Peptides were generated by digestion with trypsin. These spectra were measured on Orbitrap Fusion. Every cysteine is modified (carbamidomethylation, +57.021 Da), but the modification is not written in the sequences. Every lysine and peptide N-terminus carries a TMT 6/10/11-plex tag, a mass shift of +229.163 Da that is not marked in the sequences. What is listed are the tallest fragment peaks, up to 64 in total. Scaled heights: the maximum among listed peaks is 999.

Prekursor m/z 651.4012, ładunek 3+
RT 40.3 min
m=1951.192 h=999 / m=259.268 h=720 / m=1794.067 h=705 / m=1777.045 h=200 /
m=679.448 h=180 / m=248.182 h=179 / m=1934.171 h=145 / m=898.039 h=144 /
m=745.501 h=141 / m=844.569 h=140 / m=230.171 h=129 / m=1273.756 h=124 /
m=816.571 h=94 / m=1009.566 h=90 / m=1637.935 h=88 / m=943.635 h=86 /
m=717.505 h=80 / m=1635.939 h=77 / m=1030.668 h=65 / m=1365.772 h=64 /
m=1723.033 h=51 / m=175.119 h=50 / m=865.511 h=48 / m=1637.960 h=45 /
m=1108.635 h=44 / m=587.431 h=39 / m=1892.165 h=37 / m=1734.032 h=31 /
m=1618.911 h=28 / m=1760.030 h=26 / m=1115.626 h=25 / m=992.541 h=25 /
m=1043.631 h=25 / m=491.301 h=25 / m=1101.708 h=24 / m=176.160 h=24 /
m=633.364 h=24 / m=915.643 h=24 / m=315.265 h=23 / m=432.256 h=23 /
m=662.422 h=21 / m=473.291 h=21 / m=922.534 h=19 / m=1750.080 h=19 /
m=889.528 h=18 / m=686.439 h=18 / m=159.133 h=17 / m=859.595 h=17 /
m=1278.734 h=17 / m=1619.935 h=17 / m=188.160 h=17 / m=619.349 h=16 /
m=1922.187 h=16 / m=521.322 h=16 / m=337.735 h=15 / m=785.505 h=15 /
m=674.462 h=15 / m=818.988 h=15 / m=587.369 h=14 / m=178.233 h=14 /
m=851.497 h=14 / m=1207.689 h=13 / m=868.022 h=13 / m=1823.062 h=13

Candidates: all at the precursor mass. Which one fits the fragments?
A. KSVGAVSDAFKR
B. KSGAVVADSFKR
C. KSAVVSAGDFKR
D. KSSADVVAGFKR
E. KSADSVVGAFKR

Best fit: C
In terms of matched b and y ions, the counts are 10 for A, 9 for B, 17 for C, 9 for D and 11 for E.

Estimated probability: 99%
Peak annotations:
175.119: y1
679.448: y3
851.497: y5
922.534: y6
1009.566: y7
1108.635: y8
1278.734: y10
1365.772: y11
587.431: b1
674.462: b2
337.735: b2 2+
745.501: b3
844.569: b4
943.635: b5
1030.668: b6
1101.708: b7
1273.756: b9
662.422: y3-NH3
992.541: y7-NH3
717.505: a3
816.571: a4
915.643: a5
230.171: intact tag